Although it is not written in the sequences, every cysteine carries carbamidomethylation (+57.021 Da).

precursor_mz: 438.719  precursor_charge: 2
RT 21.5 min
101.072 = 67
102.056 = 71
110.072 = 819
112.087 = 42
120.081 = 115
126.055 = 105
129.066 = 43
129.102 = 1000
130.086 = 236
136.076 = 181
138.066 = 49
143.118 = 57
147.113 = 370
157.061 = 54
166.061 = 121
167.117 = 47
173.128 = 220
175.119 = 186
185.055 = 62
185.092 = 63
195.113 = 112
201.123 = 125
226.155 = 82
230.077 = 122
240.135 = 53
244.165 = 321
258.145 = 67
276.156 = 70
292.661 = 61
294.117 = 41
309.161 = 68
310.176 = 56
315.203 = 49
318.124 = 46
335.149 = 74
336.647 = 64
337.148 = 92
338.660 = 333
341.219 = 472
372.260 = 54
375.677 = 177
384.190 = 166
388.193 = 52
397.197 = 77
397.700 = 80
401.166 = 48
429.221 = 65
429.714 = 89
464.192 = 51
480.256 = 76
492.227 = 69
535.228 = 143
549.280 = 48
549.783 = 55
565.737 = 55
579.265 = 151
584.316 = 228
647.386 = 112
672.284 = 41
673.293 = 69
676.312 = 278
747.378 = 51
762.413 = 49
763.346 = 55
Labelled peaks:
147.113  y1
276.156  y2
492.227  y4
579.265  y5
676.312  y6
338.660  y6++
763.346  y7
201.123  b2
129.102  y1-H2O
130.086  y1-NH3
258.145  y2-H2O
173.128  a2
429.714  p-H2O++
401.166  internal PSSE
102.056  E immonium
Best match: LSPSSEEK
Match confidence: confident, 99%
Other possibilities: n/a
Modifications: none; Monoisotopic mass: 875.4236 Da; Intensity explained: 37%; Backbone bonds with an ion: 6 of 7; Protein's organism: Mus musculus; Residues whose order the peaks leave open: S5-E6

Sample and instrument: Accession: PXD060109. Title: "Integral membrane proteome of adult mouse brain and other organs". This sample is of Mus musculus origin. The enzyme used for digestion was trypsin.